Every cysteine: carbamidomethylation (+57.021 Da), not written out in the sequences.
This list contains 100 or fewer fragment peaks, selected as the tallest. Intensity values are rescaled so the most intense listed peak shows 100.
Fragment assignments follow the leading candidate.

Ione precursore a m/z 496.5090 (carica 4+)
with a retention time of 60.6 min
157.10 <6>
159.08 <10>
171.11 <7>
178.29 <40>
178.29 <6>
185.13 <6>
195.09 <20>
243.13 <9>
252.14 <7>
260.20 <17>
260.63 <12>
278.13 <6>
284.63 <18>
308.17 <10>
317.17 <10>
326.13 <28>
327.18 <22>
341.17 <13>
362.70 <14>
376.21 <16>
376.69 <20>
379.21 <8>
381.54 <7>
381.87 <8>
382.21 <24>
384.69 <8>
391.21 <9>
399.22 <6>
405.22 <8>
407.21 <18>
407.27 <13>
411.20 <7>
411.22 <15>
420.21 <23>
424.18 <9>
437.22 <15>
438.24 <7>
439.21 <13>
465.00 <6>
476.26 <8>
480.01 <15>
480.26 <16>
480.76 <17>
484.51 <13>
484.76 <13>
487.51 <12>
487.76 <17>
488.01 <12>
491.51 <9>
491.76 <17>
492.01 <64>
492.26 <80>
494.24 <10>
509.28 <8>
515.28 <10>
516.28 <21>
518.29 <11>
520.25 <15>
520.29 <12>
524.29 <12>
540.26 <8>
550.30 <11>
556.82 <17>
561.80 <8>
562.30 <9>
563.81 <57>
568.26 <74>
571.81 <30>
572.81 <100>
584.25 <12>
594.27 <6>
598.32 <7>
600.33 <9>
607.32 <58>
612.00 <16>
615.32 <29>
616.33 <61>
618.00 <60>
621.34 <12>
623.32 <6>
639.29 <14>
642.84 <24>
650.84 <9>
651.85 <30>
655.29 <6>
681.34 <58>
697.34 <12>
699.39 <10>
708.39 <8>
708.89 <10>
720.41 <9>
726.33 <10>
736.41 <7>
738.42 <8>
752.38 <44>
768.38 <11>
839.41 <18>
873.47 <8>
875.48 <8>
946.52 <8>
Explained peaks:
572.81,y(9)++
492.26,p-NH3++++
568.26,b(5)+
492.01,p-H2O++++
616.33,y(10)++
618.00,y(16)+++
681.34,b(6)+
607.32,y(10)-H2O++
563.81,y(9)-H2O++
752.38,b(7)+
651.85,y(11)++
326.13,b(3)+
382.21,y(9)+++
642.84,y(11)-H2O++
420.21,b(8)++
376.69,b(7)++
195.09,GH internal
407.21,PTAH internal
839.41,b(8)+
284.63,b(5)++
260.20,y(2)+
411.22,y(10)+++
437.22,GHIE internal
341.17,b(6)++
439.21,b(4)+
407.27,y(3)+
524.29,y(8)++
520.29,PTAHI internal
708.89,y(12)++ isotope
515.28,y(8)-H2O++
308.17,GHI internal
699.39,y(12)-H2O++
159.08,AS internal
243.13,IE internal
540.26,a(5)+
946.52,y(7)+
708.39,y(12)++
738.42,y(5)+
875.48,y(6)+
411.20,b(8)-H2O++
438.24,y(6)++
185.13,LA internal
Proposed peptide: MGHIELASPTAHIW(diox)FLK [0.90]
PTMs: dioxidation on W14
Molecular formula: C92H139N23O24S
Share of listed intensity explained: 62%
Backbone bonds with an ion: 13 of 16
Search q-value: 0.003
Organism: Escherichia coli
Observed mass: 1982.007 Da
Order taken from the database: G2-H3, I13-W14, L16-K17

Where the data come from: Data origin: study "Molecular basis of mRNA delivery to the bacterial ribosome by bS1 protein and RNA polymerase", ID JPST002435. Sample organism: Escherichia coli. Recorded for this sample: fraction: peptide SEC fraction 8. Digestion protease: trypsin. Fragment spectra were generated by HCD and measured on Orbitrap Fusion Lumos.